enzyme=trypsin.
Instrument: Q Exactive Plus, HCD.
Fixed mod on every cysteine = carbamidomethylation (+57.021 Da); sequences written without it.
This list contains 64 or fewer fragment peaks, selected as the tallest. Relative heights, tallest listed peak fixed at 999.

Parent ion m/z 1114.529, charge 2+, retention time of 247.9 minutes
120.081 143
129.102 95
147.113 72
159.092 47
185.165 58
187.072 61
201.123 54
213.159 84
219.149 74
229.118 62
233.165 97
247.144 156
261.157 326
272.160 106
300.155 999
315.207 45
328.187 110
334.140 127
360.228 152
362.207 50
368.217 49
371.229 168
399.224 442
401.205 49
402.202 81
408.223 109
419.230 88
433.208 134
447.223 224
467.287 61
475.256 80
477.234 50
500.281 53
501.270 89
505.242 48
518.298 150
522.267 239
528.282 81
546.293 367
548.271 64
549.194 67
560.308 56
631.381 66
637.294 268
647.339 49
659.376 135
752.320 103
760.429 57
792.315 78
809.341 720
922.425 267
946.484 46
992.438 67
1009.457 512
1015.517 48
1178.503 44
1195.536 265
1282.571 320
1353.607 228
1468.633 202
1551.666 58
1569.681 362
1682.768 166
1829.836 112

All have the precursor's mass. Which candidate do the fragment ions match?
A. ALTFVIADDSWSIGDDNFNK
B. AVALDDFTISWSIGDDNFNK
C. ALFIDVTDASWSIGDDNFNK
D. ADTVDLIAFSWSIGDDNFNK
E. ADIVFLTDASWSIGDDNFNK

Answer: E
Matched b and y ions stand at 12 for A, 12 for B, 18 for C, 13 for D and 23 for E.

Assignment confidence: 0.99
Annotated peaks: 147.11 = y1, 261.16 = y2, 408.22 = y3, 522.27 = y4, 637.29 = y5, 752.32 = y6, 809.34 = y7, 922.43 = y8, 1009.46 = y9, 1195.54 = y10, 1282.57 = y11, 1353.61 = y12, 1468.63 = y13, 1569.68 = y14, 1682.77 = y15, 1829.84 = y16, 187.07 = b2, 300.16 = b3, 399.22 = b4, 546.29 = b5, 659.38 = b6, 760.43 = b7, 946.48 = b9, 129.10 = y1-H2O, 505.24 = y4-NH3, 792.32 = y7-NH3, 992.44 = y9-NH3, 1178.50 = y10-NH3, 1551.67 = y14-H2O, 528.28 = b5-H2O, 1015.52 = b10-H2O, 272.16 = a3, 371.23 = a4, 518.30 = a5, 631.38 = a6, 185.17 = IV-CO internal, 201.12 = SI internal, 213.16 = IV internal, 219.15 = VF-CO internal, 229.12 = DI internal, 247.14 = VF internal, 328.19 = DIV internal, 360.23 = IVF internal, 362.21 = FLT internal, 401.21 = LTDA internal, 475.26 = DIVF internal, 477.23 = FLTD internal, 120.08 = imm F, 159.09 = imm W